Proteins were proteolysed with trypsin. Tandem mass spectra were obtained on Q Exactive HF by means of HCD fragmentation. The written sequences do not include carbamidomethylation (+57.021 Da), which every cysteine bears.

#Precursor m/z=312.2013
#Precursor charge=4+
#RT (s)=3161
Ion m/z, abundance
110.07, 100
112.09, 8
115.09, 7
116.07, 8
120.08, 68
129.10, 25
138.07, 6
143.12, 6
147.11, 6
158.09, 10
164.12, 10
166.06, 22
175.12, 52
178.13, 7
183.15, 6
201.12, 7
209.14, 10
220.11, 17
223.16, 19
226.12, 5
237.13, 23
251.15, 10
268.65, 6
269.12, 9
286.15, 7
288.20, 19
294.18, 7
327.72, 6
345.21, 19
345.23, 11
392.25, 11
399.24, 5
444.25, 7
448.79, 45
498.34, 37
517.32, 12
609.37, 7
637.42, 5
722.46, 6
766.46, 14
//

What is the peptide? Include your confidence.
LVHIERPILR
How sure: 0.99

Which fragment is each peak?
H immonium 110.07, R-17 immonium 112.09, y1-17 158.09, y1 175.12, internal VH-28 209.14, internal HI-28 223.16, internal VH 237.13, internal HI 251.15, internal ER 286.15, y2 288.20, y5^2 327.72, y8^3 345.21, y6^2 392.25, internal IER 399.24, y7^2 448.79, y4 498.34, y8^2 517.32, y5-17 637.42, y6-17 766.46